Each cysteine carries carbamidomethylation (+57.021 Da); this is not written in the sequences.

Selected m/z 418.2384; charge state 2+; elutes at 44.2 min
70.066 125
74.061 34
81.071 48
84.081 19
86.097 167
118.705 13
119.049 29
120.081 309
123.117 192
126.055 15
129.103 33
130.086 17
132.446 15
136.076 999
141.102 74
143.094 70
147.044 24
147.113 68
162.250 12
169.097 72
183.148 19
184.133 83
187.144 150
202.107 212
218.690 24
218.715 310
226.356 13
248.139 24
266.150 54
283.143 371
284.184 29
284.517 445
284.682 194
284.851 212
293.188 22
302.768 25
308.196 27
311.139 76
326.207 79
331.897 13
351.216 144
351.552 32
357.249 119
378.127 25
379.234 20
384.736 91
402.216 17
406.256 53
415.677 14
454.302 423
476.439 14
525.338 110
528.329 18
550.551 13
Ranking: {"YFAPPIK": "95%"}
Modified residues: none
Matched intensity: 53%
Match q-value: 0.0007
Organism: Drosophila melanogaster
What each peak is:
70.066 125 immonium P
74.061 34 unassigned
81.071 48 unassigned
84.081 19 immonium K-NH3
86.097 167 immonium L/I
118.705 13 unassigned
119.049 29 unassigned
120.081 309 immonium F
123.117 192 unassigned
126.055 15 unassigned
129.103 33 y1-H2O
130.086 17 y1-NH3
132.446 15 unassigned
136.076 999 immonium Y
141.102 74 int AP-CO
143.094 70 unassigned
147.044 24 unassigned
147.113 68 y1
162.250 12 unassigned
169.097 72 int AP
183.148 19 unassigned
184.133 83 unassigned
187.144 150 unassigned
202.107 212 unassigned
218.690 24 unassigned
218.715 310 unassigned
226.356 13 unassigned
248.139 24 unassigned
266.150 54 int APP
283.143 371 a2
284.184 29 unassigned
284.517 445 unassigned
284.682 194 unassigned
284.851 212 unassigned
293.188 22 unassigned
302.768 25 unassigned
308.196 27 int PPI
311.139 76 b2
326.207 79 unassigned
331.897 13 unassigned
351.216 144 unassigned
351.552 32 unassigned
357.249 119 y3
378.127 25 unassigned
379.234 20 int APPI
384.736 91 unassigned
402.216 17 unassigned
406.256 53 unassigned
415.677 14 unassigned
454.302 423 y4
476.439 14 unassigned
525.338 110 y5
528.329 18 unassigned
550.551 13 unassigned

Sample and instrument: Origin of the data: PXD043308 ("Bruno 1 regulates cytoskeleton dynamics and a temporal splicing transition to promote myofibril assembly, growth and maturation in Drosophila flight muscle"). Taxonomy: Drosophila melanogaster. Recorded for this sample: material: flight muscle. Proteins were digested with trypsin. Peptides were fragmented with HCD and the spectra were recorded on Q Exactive HF.